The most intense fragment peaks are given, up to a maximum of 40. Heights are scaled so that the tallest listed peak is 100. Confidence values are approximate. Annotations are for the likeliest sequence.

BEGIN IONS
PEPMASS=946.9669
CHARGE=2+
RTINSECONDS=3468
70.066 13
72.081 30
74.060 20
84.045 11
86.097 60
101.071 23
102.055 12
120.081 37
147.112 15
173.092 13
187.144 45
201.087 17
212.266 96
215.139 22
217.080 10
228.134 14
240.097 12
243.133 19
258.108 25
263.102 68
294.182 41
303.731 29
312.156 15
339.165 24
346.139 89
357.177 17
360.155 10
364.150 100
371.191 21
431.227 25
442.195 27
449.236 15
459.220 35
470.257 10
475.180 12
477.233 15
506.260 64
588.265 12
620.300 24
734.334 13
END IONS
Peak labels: 147.112 -> y1+, 294.182 -> y2+, 506.260 -> y4+, 620.300 -> y5+, 263.102 -> b2+, 364.150 -> b3+, 477.233 -> b4+, 734.334 -> b6+, 346.139 -> b3-H2O+, 459.220 -> b4-H2O+, 588.265 -> b5-H2O+, 449.236 -> a4+, 187.144 -> int. TI-CO, 215.139 -> int. TI, 217.080 -> int. DT, 228.134 -> int. QV, 240.097 -> int. EQ-H2O, 243.133 -> int. IE, 258.108 -> int. EQ, 339.165 -> int. EQV-H2O, 357.177 -> int. EQV, 360.155 -> int. PDF, 371.191 -> int. IEQ, 442.195 -> int. PTEN, 470.257 -> int. IEQV, 70.066 -> imm. P, 72.081 -> imm. V, 74.060 -> imm. T, 84.045 -> imm. E-H2O, 86.097 -> imm. L/I, 101.071 -> imm. Q, 102.055 -> imm. E, 120.081 -> imm. F
Possible sequences: {"FDTIEQVLPTENPDFK": "confident"}
PTMs: none
Intensity explained: 82%
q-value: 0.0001
Precursor neutral mass: 1891.919 Da
Residues whose order the peaks leave open: F1-D2, E5-Q6, V7-E11, P13-D14

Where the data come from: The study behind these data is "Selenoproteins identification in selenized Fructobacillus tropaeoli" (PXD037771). The sample comes from Fructobacillus tropaeoli. The sample: strain: CRL 2034; material: cell-free extract; medium: MRSf; time: 24 h growth; extract: size-exclusion chromatography selenium peak fraction, trypsin digest. Enzymatic digestion was performed using trypsin. Instrument = Q Exactive HF; fragmentation = HCD.